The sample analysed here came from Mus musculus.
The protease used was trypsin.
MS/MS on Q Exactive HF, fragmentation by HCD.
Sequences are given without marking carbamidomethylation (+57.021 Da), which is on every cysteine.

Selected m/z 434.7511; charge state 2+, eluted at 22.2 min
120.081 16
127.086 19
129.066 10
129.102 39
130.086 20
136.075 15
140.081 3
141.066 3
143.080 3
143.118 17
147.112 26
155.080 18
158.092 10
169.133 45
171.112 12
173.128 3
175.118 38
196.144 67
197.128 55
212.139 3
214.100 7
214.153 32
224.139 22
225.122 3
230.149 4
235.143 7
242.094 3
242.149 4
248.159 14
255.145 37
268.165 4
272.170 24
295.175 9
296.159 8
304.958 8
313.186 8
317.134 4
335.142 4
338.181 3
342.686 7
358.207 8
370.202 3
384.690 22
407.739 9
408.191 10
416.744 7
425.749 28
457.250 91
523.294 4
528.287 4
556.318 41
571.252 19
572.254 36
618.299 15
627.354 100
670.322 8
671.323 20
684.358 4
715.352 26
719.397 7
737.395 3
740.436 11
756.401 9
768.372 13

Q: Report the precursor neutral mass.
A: The m/z less the proton mass (1.00728), all multiplied by 2, is 867.488 Da.

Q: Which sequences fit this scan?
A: QLAVGQPR
Match probability: 99%

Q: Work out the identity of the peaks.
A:
internal-AV-28 143.118
y1-17 158.092
internal-AV 171.112
y1 175.118
a2 214.153
b2-18 224.139
b2-17 225.122
b2 242.149
y2-17 255.145
y2 272.170
b3-18 295.175
b3-17 296.159
b3 313.186
parent-18^2 425.749
y4 457.250
y5 556.318
y6 627.354
y7 740.436

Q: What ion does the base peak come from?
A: The identity of the m/z 627.354 peak is y6: the last 6 residues (AVGQPR), charge 1+.

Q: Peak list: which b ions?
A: b2 and b3.

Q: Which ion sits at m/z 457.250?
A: m/z 457.250 represents y4, namely the last 4 residues (GQPR), charge 1+.